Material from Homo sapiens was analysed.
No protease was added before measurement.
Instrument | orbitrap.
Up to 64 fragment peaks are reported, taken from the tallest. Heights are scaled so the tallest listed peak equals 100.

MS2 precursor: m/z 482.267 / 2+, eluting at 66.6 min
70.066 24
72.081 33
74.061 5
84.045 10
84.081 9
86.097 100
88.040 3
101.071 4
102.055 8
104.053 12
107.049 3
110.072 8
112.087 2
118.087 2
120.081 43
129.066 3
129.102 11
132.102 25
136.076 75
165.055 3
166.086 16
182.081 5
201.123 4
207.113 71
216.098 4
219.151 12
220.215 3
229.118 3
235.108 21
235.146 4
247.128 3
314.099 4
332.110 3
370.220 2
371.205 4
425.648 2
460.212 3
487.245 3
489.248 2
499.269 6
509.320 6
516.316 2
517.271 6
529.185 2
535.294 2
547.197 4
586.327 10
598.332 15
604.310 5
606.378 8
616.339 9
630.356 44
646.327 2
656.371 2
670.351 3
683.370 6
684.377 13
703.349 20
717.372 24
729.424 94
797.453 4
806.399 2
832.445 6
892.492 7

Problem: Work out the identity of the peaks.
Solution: 132.102 -> y1 | 247.128 -> y2 | 516.316 -> y4 | 630.356 -> y5 | 729.424 -> y6 | 892.492 -> y7 | 235.108 -> b2 | 604.310 -> b5 | 832.445 -> b7 | 229.118 -> y2-H2O | 207.113 -> a2 | 370.220 -> internal VNR | 72.081 -> immonium V | 86.097 -> immonium L/I | 88.040 -> immonium D | 112.087 -> immonium R-NH3 | 136.076 -> immonium Y

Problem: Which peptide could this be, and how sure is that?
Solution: AYVNRLDL - near certain, 99%

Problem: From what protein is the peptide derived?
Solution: FYVE, RhoGEF and PH domain-containing protein 4 (FGD4, Q96M96), residues 220 to 227.

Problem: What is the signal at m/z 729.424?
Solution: That peak, m/z 729.424, is y6: the last 6 residues (VNRLDL), charge 1+.